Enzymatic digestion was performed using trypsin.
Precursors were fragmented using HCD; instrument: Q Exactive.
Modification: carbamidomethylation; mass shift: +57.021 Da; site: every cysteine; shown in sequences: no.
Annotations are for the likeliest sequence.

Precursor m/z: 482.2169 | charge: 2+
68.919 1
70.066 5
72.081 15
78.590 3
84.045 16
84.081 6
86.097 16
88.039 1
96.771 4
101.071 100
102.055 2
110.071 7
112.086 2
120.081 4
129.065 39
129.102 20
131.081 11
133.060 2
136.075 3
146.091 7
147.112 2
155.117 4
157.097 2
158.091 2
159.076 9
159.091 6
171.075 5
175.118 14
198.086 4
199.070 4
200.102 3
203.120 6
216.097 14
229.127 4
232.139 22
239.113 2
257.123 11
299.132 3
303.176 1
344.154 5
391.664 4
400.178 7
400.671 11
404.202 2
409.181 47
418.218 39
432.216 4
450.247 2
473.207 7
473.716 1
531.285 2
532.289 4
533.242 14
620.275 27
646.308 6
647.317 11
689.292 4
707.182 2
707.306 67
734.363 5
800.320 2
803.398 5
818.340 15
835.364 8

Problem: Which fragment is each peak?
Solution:
  84.05 Q-NH3 immonium
  88.04 D immonium
  101.07 a2
  112.09 R-NH3 immonium
  129.07 b2
  158.09 y1-NH3
  159.09 W immonium
  175.12 y1
  198.09 int QS-H2O
  200.10 int AQ
  216.10 int QS
  229.13 a3
  232.14 y2
  239.11 b3-H2O
  257.12 b3
  344.15 b4
  409.18 y7-H2O²⁺
  418.22 y3
  473.21 prec-H2O²⁺
  533.24 y4
  620.28 y5
  689.29 y6-H2O
  707.31 y6
  818.34 y7-NH3
  835.36 y7

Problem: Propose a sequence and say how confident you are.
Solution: GAQSSDWGR, 99%

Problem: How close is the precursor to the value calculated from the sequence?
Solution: The mass error is -1.4 ppm, as the calculated m/z is 482.2176.

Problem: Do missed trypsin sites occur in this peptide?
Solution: No, none.

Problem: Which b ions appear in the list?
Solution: b2, b3 and b4.

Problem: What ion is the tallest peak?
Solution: What appears at m/z 101.071 is a2, namely the first 2 residues (GA), charge 1+, minus CO.